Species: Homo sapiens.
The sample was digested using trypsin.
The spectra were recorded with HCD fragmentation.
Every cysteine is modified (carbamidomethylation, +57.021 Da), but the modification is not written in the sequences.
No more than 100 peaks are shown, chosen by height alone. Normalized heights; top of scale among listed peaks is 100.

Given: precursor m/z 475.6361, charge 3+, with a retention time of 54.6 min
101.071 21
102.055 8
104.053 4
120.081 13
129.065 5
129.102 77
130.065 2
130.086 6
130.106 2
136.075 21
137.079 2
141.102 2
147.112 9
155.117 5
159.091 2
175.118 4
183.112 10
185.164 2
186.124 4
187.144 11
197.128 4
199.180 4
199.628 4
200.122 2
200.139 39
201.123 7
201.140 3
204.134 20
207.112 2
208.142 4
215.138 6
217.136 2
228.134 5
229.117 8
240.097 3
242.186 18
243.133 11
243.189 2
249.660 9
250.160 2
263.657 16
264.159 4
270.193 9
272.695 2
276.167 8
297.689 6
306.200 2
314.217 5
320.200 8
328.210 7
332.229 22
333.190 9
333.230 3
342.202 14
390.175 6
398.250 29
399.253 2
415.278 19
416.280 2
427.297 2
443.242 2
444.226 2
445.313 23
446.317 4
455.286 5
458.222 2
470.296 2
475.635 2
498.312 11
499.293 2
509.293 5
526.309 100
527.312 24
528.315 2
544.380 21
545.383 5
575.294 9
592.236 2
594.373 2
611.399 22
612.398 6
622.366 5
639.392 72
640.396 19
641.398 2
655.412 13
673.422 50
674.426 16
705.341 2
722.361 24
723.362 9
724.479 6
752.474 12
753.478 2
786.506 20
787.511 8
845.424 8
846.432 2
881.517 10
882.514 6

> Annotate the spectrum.
y1 147.112, y2 204.134, y3 332.229, y4 445.313, y5 544.380, y5++ 272.695, y6 673.422, y7 786.506, b2 270.193, b3 398.250, b3++ 199.628, b4 526.309, b4++ 263.657, b5 639.392, b5++ 320.200, b6 752.474, b7 881.517, y1-H2O 129.102, y1-NH3 130.086, y2-H2O 186.124, y3-H2O 314.217, y6-H2O 655.412, y6-H2O++ 328.210, b5-NH3 622.366, a4 498.312, a5 611.399, a6 724.479, precursor+++ 475.635, EV-CO internal 201.123, IE-CO internal 215.138, EV internal 229.117, LK internal 242.186, IE internal 243.133, IEV internal 342.202, LIEV internal 455.286, EVLK internal 470.296, Q immonium 101.071, E immonium 102.055, y1-H2O iso1 130.106, LK internal iso1 243.189, b4++ iso1 264.159, y3 iso1 333.230, b3 iso1 399.253, y4 iso1 446.317, b4 iso1 527.312, b4 iso2 528.315, y5 iso1 545.383, a5 iso1 612.398, b5 iso1 640.396, b5 iso2 641.398, y6 iso1 674.426, b6 iso1 753.478, y7 iso1 787.511, b7 iso1 882.514

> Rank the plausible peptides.
1. RLQQLIEVLKGK [99%]

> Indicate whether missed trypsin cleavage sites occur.
The missed-cleavage count is 2, with no cut after R1 and K10.

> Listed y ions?
y1, y2, y3, y4, y5, y6 and y7.

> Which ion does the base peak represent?
m/z 526.309 is identified as b4, representing the first 4 residues (RLQQ), charge 1+.